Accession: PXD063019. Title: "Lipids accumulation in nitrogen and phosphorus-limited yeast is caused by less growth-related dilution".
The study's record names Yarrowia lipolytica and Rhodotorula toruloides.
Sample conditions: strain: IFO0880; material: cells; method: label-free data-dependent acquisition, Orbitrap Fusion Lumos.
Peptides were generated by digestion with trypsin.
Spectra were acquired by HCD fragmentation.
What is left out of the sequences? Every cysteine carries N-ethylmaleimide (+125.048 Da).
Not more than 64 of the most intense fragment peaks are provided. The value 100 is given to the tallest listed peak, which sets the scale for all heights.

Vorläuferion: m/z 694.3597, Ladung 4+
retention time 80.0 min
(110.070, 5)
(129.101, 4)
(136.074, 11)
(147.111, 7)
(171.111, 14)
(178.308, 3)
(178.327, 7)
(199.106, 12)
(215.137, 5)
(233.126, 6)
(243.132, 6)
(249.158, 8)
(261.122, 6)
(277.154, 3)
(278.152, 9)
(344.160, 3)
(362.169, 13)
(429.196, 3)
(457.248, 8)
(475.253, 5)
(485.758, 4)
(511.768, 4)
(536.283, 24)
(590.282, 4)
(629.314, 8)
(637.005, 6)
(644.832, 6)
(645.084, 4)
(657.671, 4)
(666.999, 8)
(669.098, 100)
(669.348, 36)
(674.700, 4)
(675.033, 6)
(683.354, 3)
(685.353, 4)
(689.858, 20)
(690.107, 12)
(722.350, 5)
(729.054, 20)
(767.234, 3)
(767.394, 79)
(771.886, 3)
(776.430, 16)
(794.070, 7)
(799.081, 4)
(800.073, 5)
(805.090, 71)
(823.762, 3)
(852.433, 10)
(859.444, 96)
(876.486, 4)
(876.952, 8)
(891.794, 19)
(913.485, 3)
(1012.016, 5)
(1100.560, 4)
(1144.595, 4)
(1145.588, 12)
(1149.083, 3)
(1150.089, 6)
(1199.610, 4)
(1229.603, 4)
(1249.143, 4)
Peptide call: TPYIDYLRPIVADADTGHGGLTAVMK
Match probability: 0.99
Modifications: none | Calculated mass: 2773.4109 Da | Mass error: -0.4 ppm | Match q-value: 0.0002 | Stretches of unproven order: P9-I10, A12-D13, A14-D15, G19-A23
Ion assignments:
mz,ion
110.070,H immonium
129.101,y1-H2O
136.074,Y immonium
147.111,y1
171.111,a2
199.106,b2
215.137,int(LT)
249.158,int(YI-CO)
261.122,y2-NH3
277.154,int(YI)
278.152,y2
344.160,b3-H2O
362.169,b3
457.248,y9²⁺
475.253,b4
485.758,y10²⁺
511.768,b8²⁺
536.283,y11²⁺
590.282,b5
629.314,y13²⁺
637.005,y19³⁺
644.832,y24⁴⁺
645.084,y24⁴⁺ isotope
666.999,b18³⁺
669.098,y25⁴⁺
669.348,y25⁴⁺ isotope
674.700,y20³⁺
675.033,y20³⁺ isotope
689.858,precursor-H2O⁴⁺
690.107,precursor-NH3⁴⁺
722.350,y15²⁺
729.054,y21³⁺
767.394,y22³⁺
771.886,y16²⁺
776.430,y8
800.073,b23³⁺
805.090,y23³⁺
852.433,b15²⁺
859.444,y24³⁺
876.952,y18²⁺
891.794,y25³⁺
913.485,y9
1199.610,b23²⁺
1249.143,b24²⁺